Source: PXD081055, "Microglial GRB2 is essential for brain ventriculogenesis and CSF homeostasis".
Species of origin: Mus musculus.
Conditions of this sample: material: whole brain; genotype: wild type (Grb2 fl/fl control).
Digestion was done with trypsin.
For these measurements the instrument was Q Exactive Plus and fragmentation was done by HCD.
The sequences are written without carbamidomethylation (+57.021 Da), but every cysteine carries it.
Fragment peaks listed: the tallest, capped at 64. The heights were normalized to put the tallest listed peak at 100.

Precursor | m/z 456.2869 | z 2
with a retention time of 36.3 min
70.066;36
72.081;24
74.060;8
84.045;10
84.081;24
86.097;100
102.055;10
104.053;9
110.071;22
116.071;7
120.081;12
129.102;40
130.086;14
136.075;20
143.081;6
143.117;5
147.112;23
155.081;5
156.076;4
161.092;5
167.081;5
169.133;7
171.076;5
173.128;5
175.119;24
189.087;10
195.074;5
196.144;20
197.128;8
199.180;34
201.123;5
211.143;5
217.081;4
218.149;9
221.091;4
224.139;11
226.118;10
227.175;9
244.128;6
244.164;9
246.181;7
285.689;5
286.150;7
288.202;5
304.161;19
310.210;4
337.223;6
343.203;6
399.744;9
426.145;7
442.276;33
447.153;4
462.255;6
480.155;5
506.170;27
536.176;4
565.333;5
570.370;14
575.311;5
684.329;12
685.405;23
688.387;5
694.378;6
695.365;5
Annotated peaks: y1 +R (175.12), y2 +L (288.20), y4 +PG (442.28), y5 +K (570.37), y5 2+ (285.69), y6 2+ +D (343.20), y7 2+ +L (399.74), b2 +LL (227.18), a2 (199.18), imm P (70.07), imm K-NH3 (84.08), imm L/I (86.10)
Peptide candidates: {"LLDKPGLR": "99%"}
Chemical formula: C41H74N12O11; Monoisotopic mass: 910.5600 Da; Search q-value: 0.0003